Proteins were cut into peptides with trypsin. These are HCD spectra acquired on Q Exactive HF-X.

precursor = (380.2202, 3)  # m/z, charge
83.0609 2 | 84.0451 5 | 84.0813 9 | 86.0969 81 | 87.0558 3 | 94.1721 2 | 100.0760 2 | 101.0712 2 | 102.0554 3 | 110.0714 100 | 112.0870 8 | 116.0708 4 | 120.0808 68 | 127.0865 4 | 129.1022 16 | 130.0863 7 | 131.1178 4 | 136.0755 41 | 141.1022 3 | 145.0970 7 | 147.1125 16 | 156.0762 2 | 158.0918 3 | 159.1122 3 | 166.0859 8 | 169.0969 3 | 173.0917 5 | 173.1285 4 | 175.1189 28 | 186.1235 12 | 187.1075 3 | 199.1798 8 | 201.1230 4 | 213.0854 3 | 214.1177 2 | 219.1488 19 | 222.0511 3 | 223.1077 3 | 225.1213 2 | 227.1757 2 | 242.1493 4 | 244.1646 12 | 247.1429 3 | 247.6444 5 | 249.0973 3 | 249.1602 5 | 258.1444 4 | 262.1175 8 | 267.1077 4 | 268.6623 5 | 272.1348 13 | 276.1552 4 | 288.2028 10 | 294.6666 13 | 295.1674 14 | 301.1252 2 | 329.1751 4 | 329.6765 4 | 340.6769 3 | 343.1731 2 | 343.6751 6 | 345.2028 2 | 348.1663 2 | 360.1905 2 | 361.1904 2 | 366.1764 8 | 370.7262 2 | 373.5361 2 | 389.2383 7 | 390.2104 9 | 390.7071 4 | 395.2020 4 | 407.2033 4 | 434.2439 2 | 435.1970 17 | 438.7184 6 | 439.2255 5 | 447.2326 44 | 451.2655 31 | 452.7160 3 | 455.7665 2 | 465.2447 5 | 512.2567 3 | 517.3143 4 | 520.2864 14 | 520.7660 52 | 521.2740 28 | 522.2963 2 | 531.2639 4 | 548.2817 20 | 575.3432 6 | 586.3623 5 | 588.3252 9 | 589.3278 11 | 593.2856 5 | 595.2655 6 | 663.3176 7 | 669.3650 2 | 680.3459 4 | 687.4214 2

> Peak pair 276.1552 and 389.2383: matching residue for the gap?
Subtraction gives 113.0831, which matches the residue mass of leucine or isoleucine (L/I) (113.0841).

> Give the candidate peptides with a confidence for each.
VEHVVSVLEK (99%)

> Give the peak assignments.
- 147.1125: y1
- 276.1552: y2
- 389.2383: y3
- 575.3432: y5
- 455.7665: y8++
- 520.2864: y9++
- 366.1764: b3
- 465.2447: b4
- 129.1022: y1-H2O
- 130.0863: y1-NH3
- 258.1444: y2-H2O
- 348.1663: b3-H2O
- 447.2326: b4-H2O
- 201.1230: a2
- 84.0451: imm E-H2O
- 84.0813: imm K-NH3
- 86.0969: imm L/I
- 102.0554: imm E
- 110.0714: imm H

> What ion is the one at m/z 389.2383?
For m/z 389.2383, the assignment is y3: the last 3 residues (LEK), charge 1+.

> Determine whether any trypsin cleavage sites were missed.
No, none.